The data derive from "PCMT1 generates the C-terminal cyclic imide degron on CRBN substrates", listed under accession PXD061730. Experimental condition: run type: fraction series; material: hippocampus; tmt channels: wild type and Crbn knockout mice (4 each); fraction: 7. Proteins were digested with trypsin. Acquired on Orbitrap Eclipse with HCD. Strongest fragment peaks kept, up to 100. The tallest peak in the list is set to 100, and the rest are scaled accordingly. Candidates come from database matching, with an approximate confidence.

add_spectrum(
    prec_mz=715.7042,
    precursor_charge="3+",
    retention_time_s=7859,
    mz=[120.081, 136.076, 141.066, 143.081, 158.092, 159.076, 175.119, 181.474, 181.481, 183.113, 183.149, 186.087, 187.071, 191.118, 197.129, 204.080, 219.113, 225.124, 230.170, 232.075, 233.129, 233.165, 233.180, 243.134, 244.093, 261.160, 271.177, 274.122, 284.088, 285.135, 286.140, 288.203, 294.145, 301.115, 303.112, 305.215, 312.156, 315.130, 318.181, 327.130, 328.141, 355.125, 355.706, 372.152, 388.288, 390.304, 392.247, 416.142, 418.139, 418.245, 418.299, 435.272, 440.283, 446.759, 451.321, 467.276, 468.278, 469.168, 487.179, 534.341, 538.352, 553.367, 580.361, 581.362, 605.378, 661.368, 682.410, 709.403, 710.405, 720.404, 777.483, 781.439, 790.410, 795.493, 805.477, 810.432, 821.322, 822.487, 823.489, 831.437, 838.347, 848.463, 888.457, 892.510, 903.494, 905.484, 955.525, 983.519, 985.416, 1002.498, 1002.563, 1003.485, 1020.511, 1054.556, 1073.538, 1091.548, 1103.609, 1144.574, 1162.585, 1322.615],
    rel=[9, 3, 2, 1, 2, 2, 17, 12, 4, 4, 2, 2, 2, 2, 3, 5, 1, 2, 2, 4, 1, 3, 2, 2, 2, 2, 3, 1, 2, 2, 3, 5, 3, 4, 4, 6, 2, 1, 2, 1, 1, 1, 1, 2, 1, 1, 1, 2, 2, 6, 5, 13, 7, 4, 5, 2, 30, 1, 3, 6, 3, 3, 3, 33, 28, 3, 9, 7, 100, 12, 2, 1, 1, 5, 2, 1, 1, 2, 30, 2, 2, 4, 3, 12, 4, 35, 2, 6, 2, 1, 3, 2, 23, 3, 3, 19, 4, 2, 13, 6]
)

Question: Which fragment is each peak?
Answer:
  175.12 y1
  288.20 y2
  435.27 y3
  534.34 y4
  605.38 y5
  720.40 y6
  848.46 y7
  905.48 y8
  1020.51 y9
  1091.55 y10
  1162.59 y11
  1322.62 y12
  468.28 b1
  581.36 b2
  710.41 b3
  823.49 b4
  983.52 b5
  1054.56 b6
  158.09 y1-NH3
  271.18 y2-NH3
  418.25 y3-NH3
  831.44 y7-NH3
  888.46 y8-NH3
  1002.50 y9-H2O
  1003.49 y9-NH3
  1073.54 y10-H2O
  1144.57 y11-H2O
  805.48 b4-H2O
  440.28 a1
  553.37 a2
  682.41 a3
  795.49 a4
  955.53 a5
  143.08 int. AA
  159.08 int. AD-CO
  186.09 int. GQ
  187.07 int. AD
  204.08 int. C(+57.02)A-CO
  225.12 int. LE-H2O
  232.08 int. C(+57.02)A
  233.17 int. FL-CO
  243.13 int. LE
  244.09 int. QD
  261.16 int. FL
  274.12 int. IC(+57.02)
  286.14 int. DAV
  301.12 int. DGQ
  303.11 int. C(+57.02)AA
  315.13 int. QDA
  318.18 int. AVF
  372.15 int. ADGQ
  416.14 int. DGQD
  418.14 int. C(+57.02)AAD
  120.08 Imm-F
  136.08 Imm-Y
  305.22 whole tag

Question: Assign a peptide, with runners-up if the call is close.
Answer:
  (+304.21)-YLEIC(+57.02)AADGQDAVFLR (prob. 99%)